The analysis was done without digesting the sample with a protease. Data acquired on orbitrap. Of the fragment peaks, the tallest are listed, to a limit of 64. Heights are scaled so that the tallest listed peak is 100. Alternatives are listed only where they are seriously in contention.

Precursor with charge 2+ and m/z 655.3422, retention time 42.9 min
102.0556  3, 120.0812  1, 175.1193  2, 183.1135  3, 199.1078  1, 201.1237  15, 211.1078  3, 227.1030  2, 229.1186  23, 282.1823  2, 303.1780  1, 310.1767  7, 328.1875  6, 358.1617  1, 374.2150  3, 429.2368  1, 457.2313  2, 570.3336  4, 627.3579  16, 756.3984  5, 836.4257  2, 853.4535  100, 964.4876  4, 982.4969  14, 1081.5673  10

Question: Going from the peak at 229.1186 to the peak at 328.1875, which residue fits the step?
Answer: Between the peaks lies a gap of 99.0689, matching valine (V), for which the residue mass is 99.0684.

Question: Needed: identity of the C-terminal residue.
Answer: That is arginine (R).

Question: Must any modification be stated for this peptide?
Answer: No, nothing to report.

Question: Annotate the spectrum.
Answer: 102.0556 -> a1, 175.1193 -> y1, 199.1078 -> internal EP-28, 201.1237 -> a2, 211.1078 -> b2-18, 227.1030 -> internal EP, 229.1186 -> b2, 303.1780 -> y2, 310.1767 -> b3-18, 328.1875 -> b3, 374.2150 -> y3, 429.2368 -> a4, 457.2313 -> b4, 570.3336 -> y5, 627.3579 -> y6, 756.3984 -> y7, 836.4257 -> y8-17, 853.4535 -> y8, 964.4876 -> y9-18, 982.4969 -> y9, 1081.5673 -> y10

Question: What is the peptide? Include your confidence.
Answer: EVVEPEGPVAQR, 0.99